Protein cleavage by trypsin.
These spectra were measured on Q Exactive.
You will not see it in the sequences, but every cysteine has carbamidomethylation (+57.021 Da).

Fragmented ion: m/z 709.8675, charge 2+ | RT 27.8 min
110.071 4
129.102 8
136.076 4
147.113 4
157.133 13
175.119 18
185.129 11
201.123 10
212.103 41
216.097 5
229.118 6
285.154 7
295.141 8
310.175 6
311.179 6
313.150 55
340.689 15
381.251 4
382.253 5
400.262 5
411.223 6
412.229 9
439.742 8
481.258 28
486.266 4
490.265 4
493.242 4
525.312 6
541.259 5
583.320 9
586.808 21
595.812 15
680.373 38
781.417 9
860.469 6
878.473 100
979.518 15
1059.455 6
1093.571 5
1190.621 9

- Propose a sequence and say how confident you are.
  * VEPNTPTPPPVDR (0.99)

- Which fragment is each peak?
  y1 at 175.119, a2 at 201.123, int(PN) at 212.103, int(NT) at 216.097, b2 at 229.118, int(PNT-H2O) at 295.141, int(PNT) at 313.150, y6++ at 340.689, y8++ at 439.742, y9-H2O++ at 481.258, y4 at 486.266, y9++ at 490.265, b5 at 541.259, y5 at 583.320, y11-H2O++ at 586.808, y11++ at 595.812, y6 at 680.373, y7 at 781.417, y8-H2O at 860.469, y8 at 878.473, y9 at 979.518, y10 at 1093.571, y11 at 1190.621

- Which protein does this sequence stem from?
  Glutamate binding protein of ABC transporter system (FRAAL5714, Q0RDX0), residues 315 to 327.

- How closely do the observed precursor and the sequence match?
  Using the theoretical m/z of 709.8673, one obtains an error of +0.2 ppm.

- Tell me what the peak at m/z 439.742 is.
  Peak m/z 439.742 -> y8++: the last 8 residues (PTPPPVDR), charge 2+.

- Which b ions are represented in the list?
  b2 and b5.